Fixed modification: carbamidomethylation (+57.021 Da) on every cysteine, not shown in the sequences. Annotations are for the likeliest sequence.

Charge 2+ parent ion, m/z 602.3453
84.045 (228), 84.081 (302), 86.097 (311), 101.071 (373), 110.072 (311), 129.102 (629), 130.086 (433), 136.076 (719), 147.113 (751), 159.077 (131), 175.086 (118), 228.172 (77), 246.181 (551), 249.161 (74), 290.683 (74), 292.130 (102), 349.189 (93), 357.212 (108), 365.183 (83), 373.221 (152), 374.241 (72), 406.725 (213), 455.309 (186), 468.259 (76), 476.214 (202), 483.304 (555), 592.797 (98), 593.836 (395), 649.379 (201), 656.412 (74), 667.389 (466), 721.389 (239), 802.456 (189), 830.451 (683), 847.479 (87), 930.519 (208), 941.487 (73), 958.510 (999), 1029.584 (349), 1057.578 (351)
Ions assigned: 147.113: y1 +K | 246.181: y2 +V | 374.241: y3 +Q | 721.389: y6 +PSY | 483.304: b4 | 290.683: b5^2+ +P | 667.389: b6 +S | 830.451: b7 +Y | 958.510: b8 +Q | 1057.578: b9 +V | 129.102: y1-H2O | 130.086: y1-NH3 | 228.172: y2-H2O | 357.212: y3-NH3 | 649.379: b6-H2O | 406.725: b7-H2O^2+ | 941.487: b8-NH3 | 455.309: a4 | 802.456: a7 | 930.519: a8 | 1029.584: a9 | 593.836: prec-NH3^2+ | 292.130: int(YQ) | 476.214: int(PSYQ) | 84.045: imm. Q-NH3 | 84.081: imm. K-NH3 | 86.097: imm. L/I | 101.071: imm. Q | 136.076: imm. Y
Best hit: RVNIPSYQVK - firm
Modified residues: none
Error: -0.9 ppm
Matched intensity: 89%
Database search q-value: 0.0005
Precursor neutral mass: 1202.676 Da
Residues the ladder does not order: R1-I4

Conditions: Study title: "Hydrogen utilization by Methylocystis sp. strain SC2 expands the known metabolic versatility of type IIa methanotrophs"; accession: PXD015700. Sample from Methylocystis hydrogenophila. Digested with trypsin. The data come from Q Exactive.